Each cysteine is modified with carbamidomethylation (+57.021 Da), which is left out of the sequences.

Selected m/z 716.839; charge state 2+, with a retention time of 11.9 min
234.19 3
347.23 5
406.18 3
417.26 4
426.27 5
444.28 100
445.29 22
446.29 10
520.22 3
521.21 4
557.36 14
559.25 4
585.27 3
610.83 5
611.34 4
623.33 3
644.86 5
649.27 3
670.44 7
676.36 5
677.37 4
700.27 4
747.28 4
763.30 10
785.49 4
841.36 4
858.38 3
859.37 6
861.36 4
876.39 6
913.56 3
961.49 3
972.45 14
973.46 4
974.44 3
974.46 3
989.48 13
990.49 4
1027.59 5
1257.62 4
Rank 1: SGNM[Oxidation]DQNLLPAEK
Probability: 99%
Monoisotopic mass: 1431.6664 Da
Intensity explained: 74%
Protein's organism: Saccharomyces cerevisiae
Measured neutral mass: 1431.663 Da
Specificity: one end was not made by the enzyme
Annotated peaks: {"347.23": "y3", "444.28": "y4", "557.36": "y5", "670.44": "y6", "1027.59": "y9", "644.86": "y11²⁺", "406.18": "b4", "521.21": "b5", "649.27": "b6", "763.30": "b7", "876.39": "b8", "989.48": "b9", "426.27": "y4-H2O", "858.38": "b8-H2O", "859.37": "b8-NH3", "972.45": "b9-NH3", "961.49": "a9", "445.29": "y4 isotope", "973.46": "b9-NH3 isotope", "990.49": "b9 isotope"}

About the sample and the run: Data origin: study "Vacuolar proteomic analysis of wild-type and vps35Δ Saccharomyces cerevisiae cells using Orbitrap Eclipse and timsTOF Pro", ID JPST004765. Species: Saccharomyces cerevisiae. Experimental condition: strain: BY4741; material: isolated vacuoles; genotype: wild type; time: stationary phase. Digestion: trypsin. Fragment m/z values are accurate only to about 0.5.